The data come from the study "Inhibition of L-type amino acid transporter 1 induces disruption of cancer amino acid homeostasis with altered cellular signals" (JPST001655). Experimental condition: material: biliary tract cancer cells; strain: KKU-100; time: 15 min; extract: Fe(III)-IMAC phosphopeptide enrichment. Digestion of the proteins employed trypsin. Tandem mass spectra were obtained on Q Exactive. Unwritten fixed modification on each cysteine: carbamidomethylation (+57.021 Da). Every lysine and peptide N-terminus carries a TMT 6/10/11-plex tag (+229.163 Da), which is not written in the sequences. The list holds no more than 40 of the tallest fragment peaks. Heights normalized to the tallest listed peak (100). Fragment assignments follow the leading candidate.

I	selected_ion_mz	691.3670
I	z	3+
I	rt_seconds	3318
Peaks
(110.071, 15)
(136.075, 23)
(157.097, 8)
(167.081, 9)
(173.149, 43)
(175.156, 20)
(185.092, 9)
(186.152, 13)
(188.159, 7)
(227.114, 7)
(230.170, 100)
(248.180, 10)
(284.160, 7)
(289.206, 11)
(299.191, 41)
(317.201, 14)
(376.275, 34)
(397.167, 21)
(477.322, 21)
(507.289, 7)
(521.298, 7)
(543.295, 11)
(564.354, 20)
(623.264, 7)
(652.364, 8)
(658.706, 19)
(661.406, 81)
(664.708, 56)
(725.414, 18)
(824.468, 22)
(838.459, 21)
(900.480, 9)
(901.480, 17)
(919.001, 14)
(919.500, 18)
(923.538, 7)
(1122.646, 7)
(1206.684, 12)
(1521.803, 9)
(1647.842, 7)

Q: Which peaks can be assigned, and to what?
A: 376.28 is y1, 477.32 is y2, 564.35 is y3, 661.41 is y4, 824.47 is y5, 923.54 is y6, 1206.68 is y9, 725.41 is y11^2, 838.46 is y13^2, 397.17 is b1, 623.26 is b3, 658.71 is parent-H3PO4^3, 284.16 is internal-PSV, 136.08 is immonium Y, 230.17 is cleaved tag

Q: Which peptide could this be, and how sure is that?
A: S(+79.97)PESRPSVVYPSTK, 0.98

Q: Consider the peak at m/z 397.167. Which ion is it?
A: The ion b1 accounts for m/z 397.167: the first residue (S), charge 1+.

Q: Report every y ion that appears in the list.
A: y1, y2, y3, y4, y5, y6, y9, y11 and y13.

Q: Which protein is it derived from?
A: Probable helicase with zinc finger domain (HELZ, P42694), residues 1317 to 1330.